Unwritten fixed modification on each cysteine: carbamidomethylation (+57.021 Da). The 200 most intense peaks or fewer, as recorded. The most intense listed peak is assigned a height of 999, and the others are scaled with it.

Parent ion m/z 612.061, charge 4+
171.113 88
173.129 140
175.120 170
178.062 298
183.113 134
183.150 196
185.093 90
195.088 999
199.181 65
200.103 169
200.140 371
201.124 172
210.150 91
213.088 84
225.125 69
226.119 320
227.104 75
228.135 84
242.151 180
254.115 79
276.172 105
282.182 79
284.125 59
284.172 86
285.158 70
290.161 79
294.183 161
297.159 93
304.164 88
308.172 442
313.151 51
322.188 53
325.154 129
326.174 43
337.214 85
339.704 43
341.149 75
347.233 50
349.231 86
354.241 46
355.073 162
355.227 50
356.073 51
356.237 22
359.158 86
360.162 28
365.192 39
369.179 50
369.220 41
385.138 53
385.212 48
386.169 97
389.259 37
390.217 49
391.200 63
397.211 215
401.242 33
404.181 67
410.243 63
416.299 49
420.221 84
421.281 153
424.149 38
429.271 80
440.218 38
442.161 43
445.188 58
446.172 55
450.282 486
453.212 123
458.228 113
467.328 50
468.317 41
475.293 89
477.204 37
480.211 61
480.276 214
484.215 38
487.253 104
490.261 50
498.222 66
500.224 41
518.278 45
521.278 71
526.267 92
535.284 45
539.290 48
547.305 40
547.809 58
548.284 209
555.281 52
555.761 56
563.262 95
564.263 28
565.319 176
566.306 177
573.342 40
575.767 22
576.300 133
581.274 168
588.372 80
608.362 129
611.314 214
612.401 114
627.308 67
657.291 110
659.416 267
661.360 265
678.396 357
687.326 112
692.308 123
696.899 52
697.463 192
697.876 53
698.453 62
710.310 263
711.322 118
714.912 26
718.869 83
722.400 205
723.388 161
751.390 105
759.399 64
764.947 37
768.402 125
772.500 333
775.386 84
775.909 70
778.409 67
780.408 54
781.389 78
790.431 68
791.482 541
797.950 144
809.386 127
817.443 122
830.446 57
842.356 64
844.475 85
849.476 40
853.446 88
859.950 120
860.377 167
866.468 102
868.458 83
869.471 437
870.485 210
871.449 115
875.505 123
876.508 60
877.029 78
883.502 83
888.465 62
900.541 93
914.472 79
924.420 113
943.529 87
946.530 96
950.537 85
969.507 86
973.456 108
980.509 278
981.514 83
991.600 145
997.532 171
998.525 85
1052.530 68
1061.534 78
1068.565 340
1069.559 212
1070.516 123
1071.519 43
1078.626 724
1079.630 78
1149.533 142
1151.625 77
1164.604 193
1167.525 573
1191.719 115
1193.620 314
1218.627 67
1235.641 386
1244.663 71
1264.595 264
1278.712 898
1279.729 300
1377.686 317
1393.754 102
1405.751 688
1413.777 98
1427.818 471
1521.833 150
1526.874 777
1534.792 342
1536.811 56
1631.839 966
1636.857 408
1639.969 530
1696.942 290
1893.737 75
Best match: GHLGDTEVDKDPLAQFNKWFK (very strong, 99%)
Elemental formula: C112H165N29O33
Calculated monoisotopic mass: 2444.2125 Da
Intensity explained: 30%
Source protein: pyridoxal 5'-phosphate synthase (PDX3, A0A1D8PSU2)
Position in protein: 59-79
Organism: Candida albicans
Precursor neutral mass: 2444.215 Da
Stretches of unproven order: G1-H2, D5-T6, K18-W19, F20-K21
Annotation: 294.183 is y2, 608.362 is y4, 722.400 is y5, 869.471 is y6, 997.532 is y7, 1068.565 is y8, 1278.712 is y10, 1393.754 is y11, 1521.833 is y12, 1636.857 is y13, 868.458 is y14++, 195.088 is b2, 308.172 is b3, 365.192 is b4, 581.274 is b6, 710.310 is b7, 809.386 is b8, 924.420 is b9, 1167.525 is b11, 1264.595 is b12, 1377.686 is b13, 526.267 is b15+++, 276.172 is y2-H2O, 980.509 is y7-NH3, 1164.604 is y9-NH3, 859.950 is y14-NH3++, 290.161 is b3-H2O, 563.262 is b6-H2O, 692.308 is b7-H2O, 1149.533 is b11-H2O, 575.767 is b11-NH3++, 781.389 is a8, 282.182 is int(PLA), 326.174 is int(DPL), 359.158 is int(DKD), 390.217 is int(FNK), 397.211 is int(DPLA), 410.243 is int(PLAQ), 458.228 is int(VDKD), 518.278 is int(QFNK), 576.300 is int(FNKW), 360.162 is int(DKD) iso1, 564.263 is b6-H2O iso1, 981.514 is y7-NH3 iso1, 1069.559 is y8 iso1

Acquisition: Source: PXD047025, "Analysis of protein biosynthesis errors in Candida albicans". The sample was taken from Candida albicans. Proteins were cut into peptides with trypsin. Note that the instrument was Q Exactive.